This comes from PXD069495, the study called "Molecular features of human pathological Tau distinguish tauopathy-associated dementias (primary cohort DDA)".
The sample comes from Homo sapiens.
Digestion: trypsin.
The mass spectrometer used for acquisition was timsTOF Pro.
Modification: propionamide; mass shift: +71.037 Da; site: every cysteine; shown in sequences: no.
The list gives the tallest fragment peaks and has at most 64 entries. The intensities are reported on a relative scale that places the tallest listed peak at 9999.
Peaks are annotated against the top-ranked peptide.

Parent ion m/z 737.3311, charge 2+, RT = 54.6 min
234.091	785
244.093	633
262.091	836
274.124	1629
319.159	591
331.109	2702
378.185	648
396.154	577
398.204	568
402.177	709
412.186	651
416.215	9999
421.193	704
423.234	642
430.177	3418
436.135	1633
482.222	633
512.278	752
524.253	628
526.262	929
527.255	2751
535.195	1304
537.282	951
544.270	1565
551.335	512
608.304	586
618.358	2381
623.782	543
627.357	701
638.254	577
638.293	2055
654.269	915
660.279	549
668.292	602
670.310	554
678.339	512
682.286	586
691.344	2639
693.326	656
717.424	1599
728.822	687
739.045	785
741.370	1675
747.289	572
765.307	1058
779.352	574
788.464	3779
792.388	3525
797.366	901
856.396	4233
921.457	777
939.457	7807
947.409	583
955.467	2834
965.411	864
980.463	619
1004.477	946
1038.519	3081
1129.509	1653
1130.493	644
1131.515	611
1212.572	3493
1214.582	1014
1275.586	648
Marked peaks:
* 234.091 = a2
* 262.091 = b2
* 274.124 = internal CV
* 319.159 = y3
* 398.204 = y4-H2O
* 416.215 = y4
* 421.193 = internal CVF
* 436.135 = b3
* 524.253 = internal FTFQ
* 527.255 = y5-NH3
* 535.195 = b4
* 544.270 = y5
* 691.344 = y6
* 728.822 = precursor-NH3 2+
* 765.307 = b6-H2O
* 792.388 = y7
* 921.457 = y8-H2O
* 939.457 = y8
* 1038.519 = y9
* 1212.572 = y10
Interpretation: SCCVFTFQPN[Deamidated]GK (95%)
Elemental formula: C64H96N16O20S2; Theoretical neutral mass: 1472.6428 Da; Intensity explained: 48%; Bond coverage: 8 of 11; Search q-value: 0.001; Protein match: Tripartite motif-containing protein 3 (TRIM3, O75382); Location: 596-607; Species: Homo sapiens; Neutral mass: 1472.648 Da; Order taken from the database: S1-C2, N10-K12